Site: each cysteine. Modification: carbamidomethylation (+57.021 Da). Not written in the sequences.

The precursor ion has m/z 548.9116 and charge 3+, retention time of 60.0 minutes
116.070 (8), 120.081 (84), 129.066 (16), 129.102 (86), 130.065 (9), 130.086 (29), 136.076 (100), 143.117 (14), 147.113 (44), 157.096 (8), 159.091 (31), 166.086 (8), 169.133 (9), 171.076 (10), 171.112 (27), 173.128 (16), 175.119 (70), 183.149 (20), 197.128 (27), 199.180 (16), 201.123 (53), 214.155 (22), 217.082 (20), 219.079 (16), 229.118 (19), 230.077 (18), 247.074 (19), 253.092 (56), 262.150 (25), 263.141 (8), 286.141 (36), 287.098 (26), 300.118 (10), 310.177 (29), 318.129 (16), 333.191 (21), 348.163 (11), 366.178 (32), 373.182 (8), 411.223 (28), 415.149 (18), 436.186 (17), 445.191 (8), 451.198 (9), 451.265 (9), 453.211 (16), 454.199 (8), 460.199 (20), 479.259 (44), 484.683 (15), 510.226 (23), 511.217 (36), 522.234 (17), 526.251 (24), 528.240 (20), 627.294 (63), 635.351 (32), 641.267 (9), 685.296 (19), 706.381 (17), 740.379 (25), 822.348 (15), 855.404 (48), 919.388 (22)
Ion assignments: 147.113 (y1), 310.177 (y2), 411.223 (y3), 526.251 (y4), 627.294 (y5), 740.379 (y6), 855.404 (y7), 528.240 (b6), 129.102 (y1-H2O), 130.086 (y1-NH3), 453.211 (b5-H2O), 454.199 (b5-NH3), 510.226 (b6-H2O), 511.217 (b6-NH3), 641.267 (b7-H2O), 214.155 (a2), 230.077 (internal-GGD), 287.098 (internal-GGDG), 300.118 (internal-TDT-H2O), 318.129 (internal-TDT), 445.191 (internal-DITD), 136.076 (imm. Y)
What it could be:
- QIGGDGMMDITDTYK | 0.99
Mods: none; Chemical formula: C68H109N17O26S2; Monoisotopic mass: 1643.7171 Da; Mass error: -2.5 ppm; Share of listed intensity explained: 42%; Backbone bonds with an ion: 8 of 14; Protein match: Coagulation factor XIII A chain (F13A1, P00488); Position in protein: 469-483; Precursor neutral mass: 1643.713 Da; Order not fixed by the main ion series: Q1-G6

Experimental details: Taxonomy: Homo sapiens. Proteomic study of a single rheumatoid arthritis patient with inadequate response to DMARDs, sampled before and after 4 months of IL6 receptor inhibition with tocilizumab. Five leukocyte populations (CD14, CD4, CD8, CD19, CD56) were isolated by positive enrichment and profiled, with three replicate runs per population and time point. Sample details: clinical group: rheumatoid arthritis; material: CD8+ T cells; treatment: tocilizumab; time: 4 months; method: LC-MS/MS Q Exactive. Proteolytic enzyme: trypsin. Method used for fragmentation: HCD.